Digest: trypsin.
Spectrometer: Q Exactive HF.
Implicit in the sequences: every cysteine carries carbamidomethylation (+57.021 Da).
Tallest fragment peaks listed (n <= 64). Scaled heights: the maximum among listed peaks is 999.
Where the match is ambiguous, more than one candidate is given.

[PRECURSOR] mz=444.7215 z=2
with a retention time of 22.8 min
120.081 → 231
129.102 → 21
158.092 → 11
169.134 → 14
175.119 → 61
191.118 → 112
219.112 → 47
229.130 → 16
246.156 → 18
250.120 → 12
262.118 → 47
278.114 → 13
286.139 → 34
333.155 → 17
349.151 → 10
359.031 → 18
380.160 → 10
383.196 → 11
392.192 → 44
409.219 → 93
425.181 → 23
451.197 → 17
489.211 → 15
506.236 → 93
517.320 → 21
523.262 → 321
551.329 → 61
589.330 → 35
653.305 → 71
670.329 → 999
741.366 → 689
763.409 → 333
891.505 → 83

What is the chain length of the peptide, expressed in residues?
7 residues in total.

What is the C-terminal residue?
Arginine, i.e. R.

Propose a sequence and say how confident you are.
FAFNYAR 99%

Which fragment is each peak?
120.081 [imm(F)] | 158.092 [y1-NH3] | 175.119 [y1] | 191.118 [a2] | 219.112 [b2] | 229.130 [y2-NH3] | 246.156 [y2] | 250.120 [internal NY-CO] | 262.118 [internal FN] | 278.114 [internal NY] | 333.155 [internal AFN] | 349.151 [internal NYA] | 392.192 [y3-NH3] | 409.219 [y3] | 425.181 [internal FNY] | 506.236 [y4-NH3] | 523.262 [y4] | 653.305 [y5-NH3] | 670.329 [y5] | 741.366 [y6]

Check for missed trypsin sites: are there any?
Missed sites: 0.

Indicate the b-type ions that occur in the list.
b2.